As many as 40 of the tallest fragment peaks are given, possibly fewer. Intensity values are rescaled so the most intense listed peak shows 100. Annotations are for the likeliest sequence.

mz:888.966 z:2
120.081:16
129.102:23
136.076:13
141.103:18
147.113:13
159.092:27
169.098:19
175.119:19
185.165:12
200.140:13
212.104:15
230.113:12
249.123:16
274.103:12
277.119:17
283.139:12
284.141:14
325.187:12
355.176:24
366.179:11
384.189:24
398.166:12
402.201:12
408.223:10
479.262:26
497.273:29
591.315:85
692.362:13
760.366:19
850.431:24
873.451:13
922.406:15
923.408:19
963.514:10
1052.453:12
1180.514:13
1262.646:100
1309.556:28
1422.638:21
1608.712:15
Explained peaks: 147.113 [y1 +K], 591.315 [y5], 692.362 [y6 +T], 850.431 [y8 +GT], 963.514 [y9 +L], 1262.646 [y12 +PCV], 230.113 [b3 +GAT], 402.201 [b5 +AT], 129.102 [y1-H2O], 212.104 [b3-H2O], 283.139 [b4-H2O], 384.189 [b5-H2O], 497.273 [b6-H2O], 136.076 [imm Y]
Sequences that fit:
1) GATATLPCVLGTTPPSYK | highly likely
Molecular formula: C79H129N19O25S | Theoretical neutral mass: 1775.9128 Da | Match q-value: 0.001 | Organism: Homo sapiens | Stretches of unproven order: G1-T3, A4-T5, P7-V9, G11-T12, P14-Y17

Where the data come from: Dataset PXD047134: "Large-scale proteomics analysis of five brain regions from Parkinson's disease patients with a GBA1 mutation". Source species: Homo sapiens. The sample: material: brain tissue; clinical group: idiopathic Parkinson's disease. The protease here was trypsin. Instrument: Q Exactive HF; fragmentation: HCD.